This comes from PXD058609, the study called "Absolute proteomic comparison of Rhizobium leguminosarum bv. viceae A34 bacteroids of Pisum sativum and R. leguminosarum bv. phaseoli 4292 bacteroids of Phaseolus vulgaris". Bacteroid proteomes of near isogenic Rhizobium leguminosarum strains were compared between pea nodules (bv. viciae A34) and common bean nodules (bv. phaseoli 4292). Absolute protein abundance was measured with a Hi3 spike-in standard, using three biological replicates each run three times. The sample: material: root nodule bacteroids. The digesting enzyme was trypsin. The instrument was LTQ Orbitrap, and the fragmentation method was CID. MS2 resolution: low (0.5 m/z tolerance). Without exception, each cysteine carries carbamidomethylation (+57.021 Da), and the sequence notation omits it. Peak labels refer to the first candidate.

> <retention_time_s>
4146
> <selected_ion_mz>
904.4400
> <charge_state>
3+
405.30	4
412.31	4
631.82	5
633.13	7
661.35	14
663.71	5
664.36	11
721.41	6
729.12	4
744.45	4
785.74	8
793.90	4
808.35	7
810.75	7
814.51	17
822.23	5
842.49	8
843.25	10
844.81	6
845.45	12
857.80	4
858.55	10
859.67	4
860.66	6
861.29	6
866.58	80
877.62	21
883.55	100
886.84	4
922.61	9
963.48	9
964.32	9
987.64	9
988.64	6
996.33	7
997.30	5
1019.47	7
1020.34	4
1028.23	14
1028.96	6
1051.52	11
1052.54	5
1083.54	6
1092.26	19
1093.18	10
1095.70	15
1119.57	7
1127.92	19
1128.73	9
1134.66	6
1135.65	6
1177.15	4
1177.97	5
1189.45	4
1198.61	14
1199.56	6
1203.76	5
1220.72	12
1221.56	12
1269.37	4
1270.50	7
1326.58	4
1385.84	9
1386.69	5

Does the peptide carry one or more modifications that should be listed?
Affirmative: oxidation on M18.

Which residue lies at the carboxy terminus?
Arginine, R.

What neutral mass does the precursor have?
M = (m/z − 1.00728) × 3 = 2710.298 Da.

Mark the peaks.
405.30: y3 +MVR, 661.35: y6 +GAQ, 808.35: y7 +M(ox), 922.61: y8 +N, 1051.52: y9 +E, 1198.61: y10 +F, 1326.58: y11 +K, 842.49: y14++ +LED, 963.48: y16++ +IE, 1028.23: y17++ +E, 1092.26: y18++ +K, 1127.92: y19++ +A, 1177.15: y20++ +V, 1220.72: y21++ +S, 814.51: y21+++, 866.58: y23+++ +GV, 1385.84: b13, 1269.37: b23++, 1052.54: y9 13C, 1199.56: y10 13C, 1386.69: b13 13C

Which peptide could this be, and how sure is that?
DGVSVAKEIELEDKFENM(ox)GAQMVR (fairly confident, 95%)

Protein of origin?
Chaperonin GroEL (groEL, P34939, Rhizobium leguminosarum), residues 52 to 75 (not unique: other genes encoding it, 1).

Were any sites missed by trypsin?
2 missed, following K7 and K14.

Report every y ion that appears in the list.
y3, y6, y7, y8, y9, y10, y11, y14, y16, y17, y18, y19, y20, y21 and y23.

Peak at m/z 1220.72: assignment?
m/z 1220.72 = y21++; the last 21 residues (SVAKEIELEDKFENMGAQMVR), charge 2+.